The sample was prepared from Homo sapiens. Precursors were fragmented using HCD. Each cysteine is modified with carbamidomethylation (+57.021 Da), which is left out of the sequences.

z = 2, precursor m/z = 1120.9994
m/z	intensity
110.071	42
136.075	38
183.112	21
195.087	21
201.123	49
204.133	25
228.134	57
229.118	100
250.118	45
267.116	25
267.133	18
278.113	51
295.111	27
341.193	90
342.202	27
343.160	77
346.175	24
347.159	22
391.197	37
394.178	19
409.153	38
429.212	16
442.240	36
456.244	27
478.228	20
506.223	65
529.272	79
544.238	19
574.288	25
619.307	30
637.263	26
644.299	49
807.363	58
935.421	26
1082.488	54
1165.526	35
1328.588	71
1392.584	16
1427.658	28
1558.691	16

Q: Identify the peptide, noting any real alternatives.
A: IDLNYMVYM[Oxidation]FQYDSTHGK
Conf.: 95%
Alternative assignments: -

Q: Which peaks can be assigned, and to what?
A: 110.071 Imm-H; 136.075 Imm-Y; 195.087 internal HG; 201.123 a2; 204.133 y2; 228.134 internal LN; 229.118 b2; 250.118 internal NY-CO; 267.116 internal YM-CO; 278.113 internal NY; 295.111 internal YM; 341.193 y3; 342.202 b3; 343.160 internal DLN; 391.197 internal LNY; 394.178 internal YMV; 409.153 internal NYM; 442.240 y4; 456.244 b4; 506.223 internal DLNY; 529.272 y5; 619.307 b5; 644.299 y6; 807.363 y7; 935.421 y8; 1082.488 y9; 1165.526 y10-CH4SO; 1328.588 y11-CH4SO; 1392.584 y11; 1427.658 y12-CH4SO; 1558.691 y13-CH4SO